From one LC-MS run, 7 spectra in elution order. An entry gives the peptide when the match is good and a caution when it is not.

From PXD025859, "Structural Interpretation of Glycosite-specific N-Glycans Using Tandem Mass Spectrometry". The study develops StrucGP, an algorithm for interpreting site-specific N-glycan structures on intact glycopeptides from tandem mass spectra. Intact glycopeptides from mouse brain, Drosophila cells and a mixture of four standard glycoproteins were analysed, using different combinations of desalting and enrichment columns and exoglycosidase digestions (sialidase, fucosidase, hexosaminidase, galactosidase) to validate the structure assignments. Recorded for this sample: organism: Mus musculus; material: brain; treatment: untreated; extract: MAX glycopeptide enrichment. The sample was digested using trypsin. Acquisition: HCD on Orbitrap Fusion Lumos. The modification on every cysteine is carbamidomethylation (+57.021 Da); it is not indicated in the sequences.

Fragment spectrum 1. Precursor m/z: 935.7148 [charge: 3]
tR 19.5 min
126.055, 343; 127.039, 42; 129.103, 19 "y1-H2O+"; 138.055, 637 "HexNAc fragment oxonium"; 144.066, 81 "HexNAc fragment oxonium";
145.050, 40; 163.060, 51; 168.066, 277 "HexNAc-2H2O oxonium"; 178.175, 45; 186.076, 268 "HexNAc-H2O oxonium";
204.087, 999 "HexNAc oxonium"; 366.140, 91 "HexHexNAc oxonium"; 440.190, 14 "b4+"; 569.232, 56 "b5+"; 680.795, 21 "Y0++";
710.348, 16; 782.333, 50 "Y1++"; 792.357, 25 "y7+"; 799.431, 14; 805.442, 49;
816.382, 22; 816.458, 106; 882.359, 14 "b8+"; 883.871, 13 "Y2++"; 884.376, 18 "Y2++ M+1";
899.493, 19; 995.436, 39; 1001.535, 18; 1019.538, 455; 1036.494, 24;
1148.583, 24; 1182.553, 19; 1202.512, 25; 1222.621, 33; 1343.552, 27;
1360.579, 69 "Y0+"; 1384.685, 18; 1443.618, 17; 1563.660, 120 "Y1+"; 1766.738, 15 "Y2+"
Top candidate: STNHEPSEMSN[Glycan:HexNAc4Hex3Fuc1]K
Confidence in the match: strong, 90%
Modified residues: an N-glycan of composition HexNAc4Hex3Fuc1 on N11 | Theoretical neutral mass: 2804.1064 Da | Backbone bonds with an ion: 3 of 11 | Neutral mass: 2804.123 Da

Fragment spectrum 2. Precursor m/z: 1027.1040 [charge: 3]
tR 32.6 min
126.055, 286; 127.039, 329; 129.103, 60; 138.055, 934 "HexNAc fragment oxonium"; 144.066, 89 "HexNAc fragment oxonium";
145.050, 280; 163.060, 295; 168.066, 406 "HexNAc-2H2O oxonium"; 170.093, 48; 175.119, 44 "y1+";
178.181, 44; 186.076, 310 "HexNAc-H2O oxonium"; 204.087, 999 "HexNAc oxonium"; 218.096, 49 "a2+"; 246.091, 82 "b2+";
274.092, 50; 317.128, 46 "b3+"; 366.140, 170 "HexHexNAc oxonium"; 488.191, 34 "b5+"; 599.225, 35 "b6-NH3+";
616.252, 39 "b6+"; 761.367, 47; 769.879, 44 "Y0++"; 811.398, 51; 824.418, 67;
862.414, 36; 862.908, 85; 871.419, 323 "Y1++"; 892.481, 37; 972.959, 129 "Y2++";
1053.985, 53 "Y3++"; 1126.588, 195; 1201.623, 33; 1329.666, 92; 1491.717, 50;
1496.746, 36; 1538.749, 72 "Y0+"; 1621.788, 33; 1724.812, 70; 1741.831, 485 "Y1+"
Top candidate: NMANGQPHSVN[Glycan:HexNAc2Hex7]ITR
Confidence in the match: strong, 90%
Modified residues: an N-glycan of composition HexNAc2Hex7 on N11 | Theoretical neutral mass: 3078.2705 Da | Backbone bonds with an ion: 5 of 13 | Neutral mass: 3078.290 Da

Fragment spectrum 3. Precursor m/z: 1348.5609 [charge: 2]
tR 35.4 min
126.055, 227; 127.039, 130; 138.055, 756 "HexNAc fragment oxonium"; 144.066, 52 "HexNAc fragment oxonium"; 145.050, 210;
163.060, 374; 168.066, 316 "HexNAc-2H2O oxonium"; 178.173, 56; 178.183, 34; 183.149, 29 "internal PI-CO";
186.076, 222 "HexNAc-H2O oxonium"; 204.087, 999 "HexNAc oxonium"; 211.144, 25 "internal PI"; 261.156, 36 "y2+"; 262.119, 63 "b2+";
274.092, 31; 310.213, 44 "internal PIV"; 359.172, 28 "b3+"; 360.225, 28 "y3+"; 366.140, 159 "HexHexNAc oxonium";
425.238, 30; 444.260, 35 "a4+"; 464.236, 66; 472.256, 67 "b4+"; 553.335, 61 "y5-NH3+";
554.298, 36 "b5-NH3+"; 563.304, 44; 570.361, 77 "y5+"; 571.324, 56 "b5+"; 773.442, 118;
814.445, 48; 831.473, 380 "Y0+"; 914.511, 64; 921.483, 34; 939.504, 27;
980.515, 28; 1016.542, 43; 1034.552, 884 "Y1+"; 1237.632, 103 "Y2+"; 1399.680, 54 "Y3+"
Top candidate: FNPIVN[Glycan:HexNAc2Hex9]K
Confidence in the match: strong, 90%
Modified residues: an N-glycan of composition HexNAc2Hex9 on N6 | Theoretical neutral mass: 2695.0992 Da | Backbone bonds with an ion: 4 of 6 | Neutral mass: 2695.107 Da

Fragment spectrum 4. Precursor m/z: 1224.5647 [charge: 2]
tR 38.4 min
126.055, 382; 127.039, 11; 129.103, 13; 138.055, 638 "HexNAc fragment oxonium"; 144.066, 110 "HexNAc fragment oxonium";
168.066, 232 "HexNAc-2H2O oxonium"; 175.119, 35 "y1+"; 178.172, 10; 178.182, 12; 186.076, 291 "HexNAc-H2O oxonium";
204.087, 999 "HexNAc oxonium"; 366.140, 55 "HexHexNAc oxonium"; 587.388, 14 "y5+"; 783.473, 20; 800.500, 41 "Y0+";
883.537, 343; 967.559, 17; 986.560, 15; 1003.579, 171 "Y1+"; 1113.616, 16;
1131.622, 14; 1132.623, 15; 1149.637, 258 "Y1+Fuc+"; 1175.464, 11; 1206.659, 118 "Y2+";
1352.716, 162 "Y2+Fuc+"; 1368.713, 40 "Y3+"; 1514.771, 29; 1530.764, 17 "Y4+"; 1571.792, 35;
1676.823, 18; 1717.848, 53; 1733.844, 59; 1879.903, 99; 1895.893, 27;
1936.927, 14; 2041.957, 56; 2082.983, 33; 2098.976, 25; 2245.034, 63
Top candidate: N[Glycan:HexNAc5Hex3Fuc1]VTVVLR
Confidence in the match: strong, 90%
Modified residues: an N-glycan of composition HexNAc5Hex3Fuc1 on N1 | Theoretical neutral mass: 2447.1048 Da | Backbone bonds with an ion: 2 of 6 | Protein's organism: Mus musculus | Neutral mass: 2447.115 Da

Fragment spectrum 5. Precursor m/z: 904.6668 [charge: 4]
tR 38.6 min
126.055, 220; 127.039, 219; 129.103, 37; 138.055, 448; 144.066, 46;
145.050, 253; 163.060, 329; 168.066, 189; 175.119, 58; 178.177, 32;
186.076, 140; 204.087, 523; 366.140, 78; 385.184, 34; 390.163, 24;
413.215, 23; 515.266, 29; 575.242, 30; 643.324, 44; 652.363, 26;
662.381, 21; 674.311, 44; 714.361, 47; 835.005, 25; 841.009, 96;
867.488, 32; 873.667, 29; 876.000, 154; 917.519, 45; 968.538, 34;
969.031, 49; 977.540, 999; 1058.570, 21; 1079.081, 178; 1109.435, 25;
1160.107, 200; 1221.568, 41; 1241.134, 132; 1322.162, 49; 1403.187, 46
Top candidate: unidentified
Neutral mass: 3614.638 Da

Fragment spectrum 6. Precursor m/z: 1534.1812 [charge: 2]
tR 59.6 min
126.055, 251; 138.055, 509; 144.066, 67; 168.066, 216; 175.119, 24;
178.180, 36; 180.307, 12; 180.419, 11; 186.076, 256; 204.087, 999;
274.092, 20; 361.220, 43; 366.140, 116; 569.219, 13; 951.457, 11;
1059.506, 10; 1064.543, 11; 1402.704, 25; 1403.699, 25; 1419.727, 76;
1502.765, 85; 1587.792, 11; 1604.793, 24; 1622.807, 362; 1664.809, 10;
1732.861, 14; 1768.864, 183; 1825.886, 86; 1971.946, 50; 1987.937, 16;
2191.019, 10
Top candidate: unassigned
Neutral mass: 3066.348 Da

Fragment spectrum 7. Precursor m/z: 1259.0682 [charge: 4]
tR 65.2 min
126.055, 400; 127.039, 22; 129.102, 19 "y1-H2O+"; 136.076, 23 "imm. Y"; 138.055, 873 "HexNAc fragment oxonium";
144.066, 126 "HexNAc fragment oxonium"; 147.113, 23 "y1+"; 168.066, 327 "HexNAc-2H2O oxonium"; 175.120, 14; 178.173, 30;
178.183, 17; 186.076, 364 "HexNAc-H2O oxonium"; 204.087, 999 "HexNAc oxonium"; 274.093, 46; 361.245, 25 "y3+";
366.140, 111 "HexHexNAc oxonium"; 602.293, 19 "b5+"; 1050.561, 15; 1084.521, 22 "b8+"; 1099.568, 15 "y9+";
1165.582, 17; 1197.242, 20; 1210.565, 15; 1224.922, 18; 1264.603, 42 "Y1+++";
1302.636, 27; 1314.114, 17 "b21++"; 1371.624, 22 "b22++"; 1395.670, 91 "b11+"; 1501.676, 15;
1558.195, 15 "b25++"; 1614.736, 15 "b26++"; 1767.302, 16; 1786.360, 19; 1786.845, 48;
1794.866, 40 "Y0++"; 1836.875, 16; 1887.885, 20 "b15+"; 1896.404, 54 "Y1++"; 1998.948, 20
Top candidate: YPNQVYYRPVDQYSNQNNFVHDCVNITIK plus an N-glycan near 1445 Da; its composition is open
Confidence in the match: strong, 90%
Neutral mass: 5032.244 Da